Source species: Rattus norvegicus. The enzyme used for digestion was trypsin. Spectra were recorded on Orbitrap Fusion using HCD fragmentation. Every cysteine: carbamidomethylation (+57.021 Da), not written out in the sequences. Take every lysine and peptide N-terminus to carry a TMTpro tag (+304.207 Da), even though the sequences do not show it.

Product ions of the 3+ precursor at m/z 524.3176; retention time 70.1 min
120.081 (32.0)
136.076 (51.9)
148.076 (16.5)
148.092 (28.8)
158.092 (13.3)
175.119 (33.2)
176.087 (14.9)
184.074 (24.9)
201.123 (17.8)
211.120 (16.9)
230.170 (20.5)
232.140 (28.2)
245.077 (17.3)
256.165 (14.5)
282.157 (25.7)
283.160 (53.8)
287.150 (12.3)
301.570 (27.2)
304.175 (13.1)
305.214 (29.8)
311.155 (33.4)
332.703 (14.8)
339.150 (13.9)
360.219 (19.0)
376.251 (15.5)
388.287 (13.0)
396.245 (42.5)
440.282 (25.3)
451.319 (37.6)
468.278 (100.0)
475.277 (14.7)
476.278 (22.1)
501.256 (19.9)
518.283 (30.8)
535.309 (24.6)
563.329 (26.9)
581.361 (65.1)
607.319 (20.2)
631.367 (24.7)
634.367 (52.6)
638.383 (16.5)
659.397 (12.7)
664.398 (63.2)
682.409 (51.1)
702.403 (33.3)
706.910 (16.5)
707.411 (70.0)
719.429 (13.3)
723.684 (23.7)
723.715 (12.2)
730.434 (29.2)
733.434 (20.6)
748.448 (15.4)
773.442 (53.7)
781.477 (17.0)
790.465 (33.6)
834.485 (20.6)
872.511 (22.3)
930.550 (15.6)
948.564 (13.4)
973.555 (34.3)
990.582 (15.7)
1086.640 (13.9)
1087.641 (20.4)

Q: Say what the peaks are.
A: y(1)+ (175.119) | y(2)+ (232.140) | y(4)+ (535.309) | y(6)+ (719.429) | y(6)++ (360.219) | y(7)+ (790.465) | y(9)+ (990.582) | b(1)+ (468.278) | b(2)+ (581.361) | b(3)+ (682.409) | b(4)+ (781.477) | y(1)-NH3+ (158.092) | y(4)-NH3+ (518.283) | y(5)-NH3+ (631.367) | y(6)-NH3+ (702.403) | y(7)-NH3+ (773.442) | y(8)-NH3+ (872.511) | y(9)-NH3+ (973.555) | y(10)-NH3+ (1086.640) | b(3)-H2O+ (664.398) | a(1)+ (440.282) | internal TV (201.123) | internal AAI (256.165) | internal FR (304.175) | imm F (120.081) | imm Y (136.076) | whole tag (305.214)

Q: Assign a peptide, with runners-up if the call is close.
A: {"YLTVAAIFRGR": "99%"}

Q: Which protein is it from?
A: Tubulin beta-2A chain (Tubb2a, P85108), residues 310 to 320 (not unique: other genes encoding it, 2).

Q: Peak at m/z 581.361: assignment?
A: The peak at m/z 581.361 is assigned to b(2)+, which represents the first 2 residues (YL), charge 1+.

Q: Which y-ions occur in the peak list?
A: y1, y2, y4, y6, y7 and y9.

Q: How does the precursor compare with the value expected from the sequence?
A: m/z calculated: 524.3178. Resulting error: -0.4 ppm.